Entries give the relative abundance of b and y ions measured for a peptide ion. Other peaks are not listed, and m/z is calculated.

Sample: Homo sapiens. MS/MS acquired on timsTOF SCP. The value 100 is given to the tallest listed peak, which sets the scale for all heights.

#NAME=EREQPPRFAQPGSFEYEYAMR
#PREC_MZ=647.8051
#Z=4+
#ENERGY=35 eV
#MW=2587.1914
1252.530 = 21 y10
1195.509 = 28 y9
1108.477 = 14 y8
961.408 = 34 y7
878.924 = 20 b15++
832.366 = 35 y6
814.402 = 81 b14++
740.868 = 32 b13++
697.352 = 46 b12++
675.295 = 14 y11++
669.302 = 75 y5
640.305 = 16 b5
620.315 = 100 b10++
556.286 = 44 b9++
543.252 = 32 b4
540.260 = 48 y4
520.767 = 49 b8++
415.194 = 25 b3
377.197 = 57 y3
320.656 = 33 b5++
306.159 = 30 y2

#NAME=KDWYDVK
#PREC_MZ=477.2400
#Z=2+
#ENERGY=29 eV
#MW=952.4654
825.378 = 70 y6
807.367 = 20 b6
710.351 = 90 y5
708.299 = 99 b5
593.272 = 55 b4
524.271 = 76 y4
430.208 = 40 b3
361.208 = 100 y3
246.181 = 48 y2
244.129 = 41 b2

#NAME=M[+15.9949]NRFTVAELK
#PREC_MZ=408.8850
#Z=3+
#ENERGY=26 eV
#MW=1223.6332
965.451 = 29 b8
836.408 = 46 b7
765.371 = 15 b6
666.303 = 39 b5
565.255 = 66 b4
559.345 = 100 y5
539.306 = 54 y9++
482.285 = 77 y8++
460.277 = 57 y4
418.187 = 41 b3
389.239 = 50 y3
333.655 = 83 b5++
260.197 = 66 y2